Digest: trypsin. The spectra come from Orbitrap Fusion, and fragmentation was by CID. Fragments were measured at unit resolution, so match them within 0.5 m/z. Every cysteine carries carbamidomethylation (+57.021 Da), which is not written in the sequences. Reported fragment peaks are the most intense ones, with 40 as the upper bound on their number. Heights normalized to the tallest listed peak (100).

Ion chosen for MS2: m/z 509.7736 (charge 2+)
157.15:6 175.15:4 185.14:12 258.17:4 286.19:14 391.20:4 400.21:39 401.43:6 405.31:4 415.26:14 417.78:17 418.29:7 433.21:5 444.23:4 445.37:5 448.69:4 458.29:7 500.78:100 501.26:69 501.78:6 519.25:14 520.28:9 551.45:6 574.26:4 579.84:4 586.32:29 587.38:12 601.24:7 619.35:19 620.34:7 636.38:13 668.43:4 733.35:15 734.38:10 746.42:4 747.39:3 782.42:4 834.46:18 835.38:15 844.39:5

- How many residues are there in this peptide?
  8 amino acid residues.

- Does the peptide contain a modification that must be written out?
  No, none to report.

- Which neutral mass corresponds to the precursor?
  1017.533 Da, which is the difference m/z − 1.00728 multiplied by 2.

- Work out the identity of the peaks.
  175.15 y1+ +R
400.21 y3+ +PQ
586.32 y4+ +W
733.35 y5+ +F
834.46 y6+ +T
417.78 y6++
185.14 b2+ +AL
286.19 b3+ +T
433.21 b4+ +F
619.35 b5+ +W
844.39 b7+ +PQ
415.26 b4-H2O+
601.24 b5-H2O+
258.17 a3+
405.31 a4+
500.78 precursor-H2O++
587.38 y4+ 13C
620.34 b5+ 13C

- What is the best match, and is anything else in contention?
  ALTFWPQR 99%

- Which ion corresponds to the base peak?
  That peak, m/z 500.78, is precursor-H2O++: the whole peptide after loss of water.